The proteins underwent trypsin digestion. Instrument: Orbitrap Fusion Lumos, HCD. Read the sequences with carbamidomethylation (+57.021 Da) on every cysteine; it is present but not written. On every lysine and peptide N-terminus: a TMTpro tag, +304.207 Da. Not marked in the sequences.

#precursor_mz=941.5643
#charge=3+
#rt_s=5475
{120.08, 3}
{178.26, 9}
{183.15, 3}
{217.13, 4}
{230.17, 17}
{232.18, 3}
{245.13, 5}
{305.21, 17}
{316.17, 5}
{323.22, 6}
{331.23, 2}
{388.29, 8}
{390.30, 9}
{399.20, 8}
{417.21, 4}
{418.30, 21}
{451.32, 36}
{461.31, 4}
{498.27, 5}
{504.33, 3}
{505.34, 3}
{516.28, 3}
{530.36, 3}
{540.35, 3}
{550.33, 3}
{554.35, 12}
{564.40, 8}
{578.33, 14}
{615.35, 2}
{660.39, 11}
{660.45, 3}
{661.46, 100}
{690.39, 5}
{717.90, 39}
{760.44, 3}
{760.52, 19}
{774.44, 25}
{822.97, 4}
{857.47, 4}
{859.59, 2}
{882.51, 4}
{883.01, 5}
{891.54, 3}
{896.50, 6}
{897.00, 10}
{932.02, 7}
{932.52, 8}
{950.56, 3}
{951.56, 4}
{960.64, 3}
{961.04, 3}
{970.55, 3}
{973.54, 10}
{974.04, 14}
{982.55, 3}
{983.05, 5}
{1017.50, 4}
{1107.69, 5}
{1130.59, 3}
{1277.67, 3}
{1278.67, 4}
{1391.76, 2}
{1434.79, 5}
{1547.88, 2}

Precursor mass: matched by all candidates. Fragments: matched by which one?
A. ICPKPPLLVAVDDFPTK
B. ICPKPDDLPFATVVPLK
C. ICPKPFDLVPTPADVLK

Answer: B
The b and y ions that match come to 5 for A, 20 for B and 6 for C.

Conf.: 99%
Assigned peaks: {"y3": 661.46, "b7²⁺": 717.90, "y1": 451.32, "b8²⁺": 774.44, "b1": 418.30, "y4": 760.52, "tag ion": 305.21, "b12-NH3²⁺": 974.04, "b2": 578.33, "b4²⁺": 554.35, "b6²⁺": 660.39, "b10²⁺ M+1": 897.00, "b12-H2O²⁺": 973.54, "a1": 390.30, "b11²⁺ M+1": 932.52, "y2": 564.40, "b11²⁺": 932.02, "b10²⁺": 896.50, "PFA internal": 316.17, "b4": 1107.69, "b12²⁺ M+1": 983.05, "PF internal": 245.13, "CPK internal": 690.39, "b7": 1434.79, "b9²⁺": 822.97, "PKPDD internal": 857.47, "PFAT internal": 417.21, "PF-CO internal": 217.13, "PFATV internal": 516.28, "PK internal": 530.36, "b12²⁺": 982.55, "immonium F": 120.08, "PKPDDL internal": 970.55, "y6": 960.64, "a2": 550.33, "y3²⁺": 331.23, "y5": 859.59, "b8": 1547.88, "PFATVV internal": 615.35}